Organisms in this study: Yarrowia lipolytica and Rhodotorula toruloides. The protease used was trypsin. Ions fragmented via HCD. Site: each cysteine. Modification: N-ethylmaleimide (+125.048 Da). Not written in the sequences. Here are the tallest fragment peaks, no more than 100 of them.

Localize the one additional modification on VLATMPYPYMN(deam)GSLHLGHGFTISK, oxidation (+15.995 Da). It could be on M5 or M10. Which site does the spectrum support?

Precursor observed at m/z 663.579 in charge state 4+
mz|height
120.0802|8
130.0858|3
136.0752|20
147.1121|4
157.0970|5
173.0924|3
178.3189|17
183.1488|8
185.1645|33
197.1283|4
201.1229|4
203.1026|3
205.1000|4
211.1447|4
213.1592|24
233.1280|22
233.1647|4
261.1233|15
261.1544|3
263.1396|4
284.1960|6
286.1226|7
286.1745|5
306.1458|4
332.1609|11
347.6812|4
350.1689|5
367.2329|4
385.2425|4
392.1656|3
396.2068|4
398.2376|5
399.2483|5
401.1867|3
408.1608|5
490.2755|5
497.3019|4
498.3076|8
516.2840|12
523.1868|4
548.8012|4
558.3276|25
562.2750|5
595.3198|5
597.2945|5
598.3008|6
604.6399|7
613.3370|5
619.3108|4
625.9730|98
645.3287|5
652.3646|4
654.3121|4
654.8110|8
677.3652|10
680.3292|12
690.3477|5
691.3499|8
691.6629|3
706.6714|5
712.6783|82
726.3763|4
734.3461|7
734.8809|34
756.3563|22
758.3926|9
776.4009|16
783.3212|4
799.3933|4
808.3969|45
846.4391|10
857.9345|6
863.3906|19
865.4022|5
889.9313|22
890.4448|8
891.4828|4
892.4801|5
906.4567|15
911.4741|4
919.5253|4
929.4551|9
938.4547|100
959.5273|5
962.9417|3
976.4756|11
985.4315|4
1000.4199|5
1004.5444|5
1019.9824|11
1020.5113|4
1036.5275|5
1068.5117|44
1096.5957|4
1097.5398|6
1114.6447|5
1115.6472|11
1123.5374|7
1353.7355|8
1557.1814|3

M10 fits y17+++ at 625.9730, y19+++ at 712.6783 and y17++ at 938.4547; the alternative, M5, fails to. Modification site M10, peptide VLATMPYPYM(ox)N(deam)GSLHLGHGFTISK.

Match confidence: 99%
Annotated peaks:
120.08	imm(F)
130.09	y1-NH3
136.08	imm(Y)
147.11	y1
173.09	int AT
185.16	a2
201.12	int SL
213.16	b2
233.13	int PY-CO
261.12	int PY
284.20	b3
286.17	int LAT
306.15	int GFT
367.23	b4-H2O
385.24	b4
392.17	int MPY
401.19	int ATMP
408.16	int PYM(ox)
516.28	b5
523.19	int PYM(ox)N(deam)
548.80	y10++
595.32	b6-H2O
613.34	b6
625.97	y17+++
652.36	y6
677.37	y13++
680.33	y18+++
712.68	y19+++
734.88	y14++
756.36	y20+++
758.39	b7-H2O
776.40	b7
799.39	y15-H2O++
808.40	y15++
846.44	y8
857.93	y16-CH4SO++
889.93	y16++
906.46	y17-CH4SO++
929.46	y17-H2O++
938.45	y17++
959.53	y9
1019.98	y18++
1068.51	y19++
1096.60	y10
1353.74	y13